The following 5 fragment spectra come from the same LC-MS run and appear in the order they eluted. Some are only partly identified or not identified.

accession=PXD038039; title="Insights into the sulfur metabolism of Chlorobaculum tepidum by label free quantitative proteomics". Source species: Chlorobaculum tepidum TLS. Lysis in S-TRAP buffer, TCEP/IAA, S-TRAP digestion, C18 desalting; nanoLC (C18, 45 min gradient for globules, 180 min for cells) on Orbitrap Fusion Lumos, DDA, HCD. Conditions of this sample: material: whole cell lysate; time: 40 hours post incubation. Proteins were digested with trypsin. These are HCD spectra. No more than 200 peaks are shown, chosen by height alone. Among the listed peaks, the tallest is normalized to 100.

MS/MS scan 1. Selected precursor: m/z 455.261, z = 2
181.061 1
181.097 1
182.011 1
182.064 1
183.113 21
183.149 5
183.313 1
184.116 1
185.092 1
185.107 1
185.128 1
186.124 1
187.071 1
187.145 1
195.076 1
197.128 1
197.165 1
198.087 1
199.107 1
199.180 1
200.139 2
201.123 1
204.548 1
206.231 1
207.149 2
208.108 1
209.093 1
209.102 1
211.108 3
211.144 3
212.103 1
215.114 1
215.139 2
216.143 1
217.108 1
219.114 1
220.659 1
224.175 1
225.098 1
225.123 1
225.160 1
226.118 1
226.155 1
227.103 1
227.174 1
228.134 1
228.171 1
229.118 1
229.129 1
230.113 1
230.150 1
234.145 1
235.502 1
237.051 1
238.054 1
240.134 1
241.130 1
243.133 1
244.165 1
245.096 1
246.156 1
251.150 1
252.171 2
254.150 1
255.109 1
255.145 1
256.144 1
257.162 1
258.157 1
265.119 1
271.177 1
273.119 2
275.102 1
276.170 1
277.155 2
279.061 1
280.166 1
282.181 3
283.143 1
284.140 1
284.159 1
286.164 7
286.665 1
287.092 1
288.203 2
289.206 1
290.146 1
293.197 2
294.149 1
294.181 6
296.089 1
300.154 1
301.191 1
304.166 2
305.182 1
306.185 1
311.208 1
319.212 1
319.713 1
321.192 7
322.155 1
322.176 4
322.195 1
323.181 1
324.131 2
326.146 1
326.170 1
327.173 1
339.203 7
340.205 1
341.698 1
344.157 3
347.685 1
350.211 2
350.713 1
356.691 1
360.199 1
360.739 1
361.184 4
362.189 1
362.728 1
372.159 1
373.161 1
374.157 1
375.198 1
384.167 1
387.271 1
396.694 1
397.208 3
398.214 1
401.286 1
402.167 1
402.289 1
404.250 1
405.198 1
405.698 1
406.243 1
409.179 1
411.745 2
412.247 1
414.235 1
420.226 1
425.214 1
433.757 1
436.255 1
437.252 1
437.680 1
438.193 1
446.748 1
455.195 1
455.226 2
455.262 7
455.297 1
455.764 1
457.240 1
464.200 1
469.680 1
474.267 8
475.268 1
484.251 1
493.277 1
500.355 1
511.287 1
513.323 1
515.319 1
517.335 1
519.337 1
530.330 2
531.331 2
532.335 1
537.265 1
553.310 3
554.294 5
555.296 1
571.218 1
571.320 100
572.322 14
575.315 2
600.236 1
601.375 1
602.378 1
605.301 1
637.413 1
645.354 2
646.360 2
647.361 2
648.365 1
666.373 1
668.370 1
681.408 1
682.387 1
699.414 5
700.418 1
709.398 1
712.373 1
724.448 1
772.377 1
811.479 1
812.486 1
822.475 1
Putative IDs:
#1 N(-nh3)LKPLADR (75%)
Assignments: 571.320 is y5 | 183.113 is a2 | 572.322 is y5 isotope | 474.267 is y4 | 321.192 is b3-H2O | 455.262 is parent 2+ | 339.203 is b3 | 286.164 is y5 2+ | 183.149 is internal PL-CO | 554.294 is y5-NH3 | 699.414 is y6 | 322.176 is b3-NH3 | 361.184 is y3 | 211.144 is internal PL | 344.157 is y3-NH3 | 397.208 is internal PLAD | 553.310 is y5-H2O | 282.181 is internal PLA | 211.108 is b2 | 277.155 is y5-H2O 2+ | 350.211 is y6 2+ | 273.119 is y2-NH3 | 436.255 is b4 | 290.146 is y2 | 311.208 is a3 | 286.665 is y5 2+ isotope | 700.418 is y6 isotope | 184.116 is a2 isotope | 682.387 is y6-NH3 | 341.698 is y6-NH3 2+ | 475.268 is y4 isotope | 457.240 is y4-NH3 | 340.205 is b3 isotope | 555.296 is y5-NH3 isotope | 455.764 is parent 2+ isotope | 446.748 is parent-NH3 2+ | 398.214 is internal PLAD isotope | 350.713 is y6 2+ isotope | 362.189 is y3 isotope | 322.195 is b3-H2O isotope | 681.408 is y6-H2O | 300.154 is internal LAD | 226.155 is internal KP | 323.181 is b3-NH3 isotope | 185.128 is internal LA | 187.071 is internal AD

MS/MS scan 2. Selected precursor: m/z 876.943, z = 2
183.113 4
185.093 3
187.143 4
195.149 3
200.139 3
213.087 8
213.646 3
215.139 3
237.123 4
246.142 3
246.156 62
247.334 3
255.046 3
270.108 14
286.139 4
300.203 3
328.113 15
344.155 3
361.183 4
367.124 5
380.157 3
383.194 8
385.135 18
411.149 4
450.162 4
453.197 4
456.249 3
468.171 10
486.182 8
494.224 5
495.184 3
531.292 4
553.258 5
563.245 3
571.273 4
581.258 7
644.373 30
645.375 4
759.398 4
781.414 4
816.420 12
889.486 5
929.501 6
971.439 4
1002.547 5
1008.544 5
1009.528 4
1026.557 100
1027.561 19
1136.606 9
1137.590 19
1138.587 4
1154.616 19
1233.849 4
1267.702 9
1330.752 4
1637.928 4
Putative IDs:
#1 GPDDTIQPIGDLAVDAR (99%)
Assignments: 1026.557 is y10 | 246.156 is y2 | 644.373 is y6 | 1137.590 is y11-NH3 | 1154.616 is y11 | 1027.561 is y10 isotope | 385.135 is b4 | 328.113 is internal PDD | 270.108 is b3 | 816.420 is y8 | 468.171 is b5-H2O | 1136.606 is y11-H2O | 1267.702 is y12 | 213.087 is internal PD | 383.194 is internal PIGD | 486.182 is b5 | 581.258 is b6-H2O | 929.501 is y9 | 1008.544 is y10-H2O | 367.124 is b4-H2O | 531.292 is y5 | 286.139 is internal IGD | 645.375 is y6 isotope | 187.143 is internal TI-CO | 759.398 is y7 | 1009.528 is y10-NH3 | 1138.587 is y11-NH3 isotope | 361.183 is y3 | 344.155 is y3-NH3 | 456.249 is y9-H2O 2+ | 215.139 is internal TI | 185.093 is internal PD-CO

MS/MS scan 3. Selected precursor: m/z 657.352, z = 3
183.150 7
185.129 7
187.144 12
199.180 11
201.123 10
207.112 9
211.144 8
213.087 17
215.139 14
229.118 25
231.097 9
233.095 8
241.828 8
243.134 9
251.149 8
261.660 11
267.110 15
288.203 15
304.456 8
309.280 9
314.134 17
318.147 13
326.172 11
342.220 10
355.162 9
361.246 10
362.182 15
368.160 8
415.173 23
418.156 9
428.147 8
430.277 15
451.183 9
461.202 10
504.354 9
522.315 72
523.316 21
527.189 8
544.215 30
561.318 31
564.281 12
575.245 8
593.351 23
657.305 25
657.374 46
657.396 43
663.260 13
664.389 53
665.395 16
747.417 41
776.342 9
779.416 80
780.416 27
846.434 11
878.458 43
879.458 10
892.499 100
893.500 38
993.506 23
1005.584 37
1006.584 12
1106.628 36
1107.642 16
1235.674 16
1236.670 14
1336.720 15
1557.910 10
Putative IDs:
#1 GLLDSFTETIIDAAPHIR as its M+1 isotope (99%)
Assignments: 892.499 is y8 | 779.416 is y7 | 522.315 is y4 | 664.389 is y6 | 893.500 is y8 isotope | 1005.584 is y9 | 1106.628 is y10 | 780.416 is y7 isotope | 229.118 is internal LD | 593.351 is y5 | 523.316 is y4 isotope | 213.087 is internal TE-H2O | 1235.674 is y11 | 665.395 is y6 isotope | 1336.720 is y12 | 288.203 is y2 | 1236.670 is y11 isotope | 215.139 is internal TI | 187.144 is internal TI-CO | 1006.584 is y9 isotope | 261.660 is y4 2+ | 201.123 is internal LD-CO | 451.183 is internal DSFT | 355.162 is internal DAAP | 231.097 is internal TE | 251.149 is internal HI

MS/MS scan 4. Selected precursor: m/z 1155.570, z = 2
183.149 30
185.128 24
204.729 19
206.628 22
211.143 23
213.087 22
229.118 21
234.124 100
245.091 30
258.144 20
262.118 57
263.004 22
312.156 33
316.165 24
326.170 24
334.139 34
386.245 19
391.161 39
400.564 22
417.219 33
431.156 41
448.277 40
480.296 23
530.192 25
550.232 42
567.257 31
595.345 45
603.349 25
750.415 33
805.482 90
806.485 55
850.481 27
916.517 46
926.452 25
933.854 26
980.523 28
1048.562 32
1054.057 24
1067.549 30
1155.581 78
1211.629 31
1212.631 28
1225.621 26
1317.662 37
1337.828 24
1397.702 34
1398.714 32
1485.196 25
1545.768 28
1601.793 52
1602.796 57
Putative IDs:
#1 NFEGFIGFWYDQPLFSTLK as its M+1 isotope (99%)
Assignments: 234.124 is a2 | 805.482 is y7 | 262.118 is b2 | 1602.796 is y13 isotope | 806.485 is y7 isotope | 1601.793 is y13 | 916.517 is y8-NH3 | 595.345 is y5 | 431.156 is b4-NH3 | 448.277 is y4 | 391.161 is b3 | 334.139 is internal FEG | 1397.702 is y11 | 1398.714 is y11 isotope | 1048.562 is y9 | 1211.629 is y10 | 183.149 is internal PL-CO | 245.091 is b2-NH3 | 1212.631 is y10 isotope | 211.143 is internal PL

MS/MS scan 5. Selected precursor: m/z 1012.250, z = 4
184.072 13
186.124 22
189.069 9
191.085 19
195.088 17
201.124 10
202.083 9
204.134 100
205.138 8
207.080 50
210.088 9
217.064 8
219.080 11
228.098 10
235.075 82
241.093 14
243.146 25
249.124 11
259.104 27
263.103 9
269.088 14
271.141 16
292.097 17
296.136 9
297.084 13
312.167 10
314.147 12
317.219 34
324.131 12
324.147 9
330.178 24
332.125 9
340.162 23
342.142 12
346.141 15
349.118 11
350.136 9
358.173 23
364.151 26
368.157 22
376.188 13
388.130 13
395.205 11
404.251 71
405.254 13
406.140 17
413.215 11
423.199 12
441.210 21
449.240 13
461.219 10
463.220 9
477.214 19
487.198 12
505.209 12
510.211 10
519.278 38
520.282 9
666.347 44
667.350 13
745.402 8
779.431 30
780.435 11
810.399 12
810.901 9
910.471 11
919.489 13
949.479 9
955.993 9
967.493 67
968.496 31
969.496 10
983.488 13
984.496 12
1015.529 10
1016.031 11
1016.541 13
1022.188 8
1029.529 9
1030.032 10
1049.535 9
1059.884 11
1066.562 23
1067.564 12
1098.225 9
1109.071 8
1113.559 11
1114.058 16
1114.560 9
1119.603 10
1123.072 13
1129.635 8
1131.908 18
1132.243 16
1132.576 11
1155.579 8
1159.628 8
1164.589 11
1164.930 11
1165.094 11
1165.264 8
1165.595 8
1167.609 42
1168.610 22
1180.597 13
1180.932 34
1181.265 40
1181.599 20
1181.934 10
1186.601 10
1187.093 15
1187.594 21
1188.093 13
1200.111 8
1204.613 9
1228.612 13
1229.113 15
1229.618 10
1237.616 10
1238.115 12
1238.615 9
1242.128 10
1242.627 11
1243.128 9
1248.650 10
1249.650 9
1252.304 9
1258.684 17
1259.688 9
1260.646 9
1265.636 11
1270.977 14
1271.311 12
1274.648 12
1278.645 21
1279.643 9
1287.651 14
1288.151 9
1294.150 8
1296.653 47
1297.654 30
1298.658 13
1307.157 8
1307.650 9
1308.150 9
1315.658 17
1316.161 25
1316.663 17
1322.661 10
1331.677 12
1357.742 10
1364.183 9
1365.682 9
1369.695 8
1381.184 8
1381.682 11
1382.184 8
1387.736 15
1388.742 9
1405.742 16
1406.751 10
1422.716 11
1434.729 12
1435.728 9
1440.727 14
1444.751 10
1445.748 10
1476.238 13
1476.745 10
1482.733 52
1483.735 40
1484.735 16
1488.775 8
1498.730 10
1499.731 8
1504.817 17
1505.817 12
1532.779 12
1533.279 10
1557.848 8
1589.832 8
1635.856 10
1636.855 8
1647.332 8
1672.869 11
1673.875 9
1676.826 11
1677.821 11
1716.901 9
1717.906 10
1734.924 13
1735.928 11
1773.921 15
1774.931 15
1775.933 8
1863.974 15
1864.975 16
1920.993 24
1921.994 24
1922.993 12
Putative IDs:
#1 M(ox)SGGGVFTDILAAAGRIFEVMVEGHWETVGMLFDSLGK as its M+2 isotope (99%)
Assignments: 204.134 is y2 | 235.075 is b2 | 404.251 is y4 | 967.493 is y9 | 1482.733 is y13 | 207.080 is a2 | 1296.653 is y12 | 666.347 is y6 | 1167.609 is y11 | 1181.265 is y32 3+ 2nd isotope | 1483.735 is y13 isotope | 519.278 is y5 | 317.219 is y3 | 1180.932 is y32 3+ isotope | 968.496 is y9 isotope | 1297.654 is y12 isotope | 779.431 is y7 | 259.104 is internal SGGG | 364.151 is internal FTD | 1066.562 is y10 | 186.124 is y2-H2O | 1168.610 is y11 isotope | 1278.645 is y12-H2O | 441.210 is b6-CH4SO | 1181.599 is y32 3+ 3rd isotope | 477.214 is a6 | 292.097 is b3 | 195.088 is internal GH | 406.140 is b5 | 271.141 is internal GGGV | 1484.735 is y13 2nd isotope | 346.141 is internal FTD-H2O | 1180.597 is y32 3+ | 376.188 is internal FEV | 1298.658 is y12 2nd isotope | 405.254 is y4 isotope | 184.072 is internal SGG-H2O | 388.130 is b5-H2O | 667.350 is y6 isotope | 342.142 is b5-CH4SO | 810.399 is y14 2+ | 505.209 is b6 | 324.131 is internal EGH | 487.198 is b6-H2O | 1067.564 is y10 isotope | 423.199 is internal VEGH | 910.471 is y8 | 1677.821 is y15 isotope | 249.124 is internal FT | 780.435 is y7 isotope | 1676.826 is y15 | 349.118 is b4 | 228.098 is b3-CH4SO | 201.124 is internal TV | 1717.906 is b18-CH4SO isotope | 969.496 is y9 2nd isotope | 510.211 is internal EGHW | 1716.901 is b18-CH4SO | 810.901 is y14 2+ isotope | 332.125 is internal FDS-H2O | 1279.643 is y12-H2O isotope | 949.479 is y9-H2O | 202.083 is internal SGG | 520.282 is y5 isotope | 189.069 is internal GM | 324.147 is internal HW | 463.220 is internal VFTD | 263.103 is internal FD | 350.136 is internal FDS | 1049.535 is y10-NH3 | 217.064 is b2-H2O | 205.138 is y2 isotope